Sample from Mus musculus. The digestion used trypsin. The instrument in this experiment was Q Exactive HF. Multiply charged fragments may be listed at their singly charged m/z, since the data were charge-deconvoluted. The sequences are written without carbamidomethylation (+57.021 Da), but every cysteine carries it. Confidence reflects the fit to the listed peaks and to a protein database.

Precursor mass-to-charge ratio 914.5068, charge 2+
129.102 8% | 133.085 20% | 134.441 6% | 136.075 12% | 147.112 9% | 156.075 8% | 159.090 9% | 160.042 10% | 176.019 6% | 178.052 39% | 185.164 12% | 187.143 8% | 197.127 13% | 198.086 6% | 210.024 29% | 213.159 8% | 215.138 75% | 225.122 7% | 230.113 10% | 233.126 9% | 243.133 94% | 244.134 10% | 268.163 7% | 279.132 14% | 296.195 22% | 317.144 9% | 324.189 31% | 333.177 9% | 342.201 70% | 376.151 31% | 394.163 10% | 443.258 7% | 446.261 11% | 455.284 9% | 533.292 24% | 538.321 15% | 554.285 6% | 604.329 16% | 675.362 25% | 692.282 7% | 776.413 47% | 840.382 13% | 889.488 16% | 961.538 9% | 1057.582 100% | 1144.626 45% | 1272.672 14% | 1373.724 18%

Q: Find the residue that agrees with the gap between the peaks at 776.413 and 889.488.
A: The separation is 113.075, consistent with leucine or isoleucine (L/I) at residue mass 113.084.

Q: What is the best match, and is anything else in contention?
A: EIVLTQSPAITAASLGQ[Deamidated]K (98%)

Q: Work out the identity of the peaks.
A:
y11	1057.58
b2	243.13
a2	215.14
b3	342.20
y8	776.41
y12	1144.63
b3-H2O	324.19
y7	675.36
y5	533.29
y14	1373.72
y6	604.33
y9	889.49
b5-H2O	538.32
y13	1272.67
int(IV-CO)	185.16
y4	446.26
int(TQ)	230.11
y1	147.11
b4	455.28
y3	333.18
int(TQS)	317.14
int(IV)	213.16
y1-H2O	129.10
b2-H2O	225.12

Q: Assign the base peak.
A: Identity of m/z 1057.582: y11 - the last 11 residues (PAITAASLGQK), charge 1+.

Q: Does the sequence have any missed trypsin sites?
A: Count: 0.

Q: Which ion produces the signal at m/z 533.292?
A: Assignment for m/z 533.292: y5, i.e. the last 5 residues (SLGQK), charge 1+.

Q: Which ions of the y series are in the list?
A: y1, y3, y4, y5, y6, y7, y8, y9, y11, y12, y13 and y14.